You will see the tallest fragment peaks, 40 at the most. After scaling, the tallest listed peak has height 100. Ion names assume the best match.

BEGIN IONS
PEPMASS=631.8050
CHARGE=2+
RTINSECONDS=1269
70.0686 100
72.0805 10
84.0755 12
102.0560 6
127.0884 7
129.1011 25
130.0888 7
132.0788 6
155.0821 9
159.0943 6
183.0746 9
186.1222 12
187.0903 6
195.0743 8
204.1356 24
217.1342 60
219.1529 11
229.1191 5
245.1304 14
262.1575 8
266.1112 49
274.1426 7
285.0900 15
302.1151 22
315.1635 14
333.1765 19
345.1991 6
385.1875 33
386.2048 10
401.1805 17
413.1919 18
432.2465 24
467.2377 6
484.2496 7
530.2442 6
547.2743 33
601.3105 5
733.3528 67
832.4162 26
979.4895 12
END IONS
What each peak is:
129.1011,y1-18
204.1356,y2
186.1222,y2-18
72.0805,immonium V
130.0888,y1-17
530.2442,b5
102.0560,a1
Proposed sequence: ESVDVASSGGGIGK, probability 60%

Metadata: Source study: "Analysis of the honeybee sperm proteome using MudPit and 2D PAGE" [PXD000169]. The sample was taken from Apis mellifera. Semen from mature males pooled, sperm pelleted by repeated centrifugation in Hayes solution; trypsin digestion; MudPIT: strong cation exchange then C18 reverse-phase HPLC on Agilent QTOF; 2D PAGE spots on C18 with Agilent ion trap. Conditions of this sample: material: sperm; time: adult male, 2-3 weeks after emergence; method: MudPIT, strong cation exchange then C18, Agilent QTOF. The digesting enzyme was trypsin.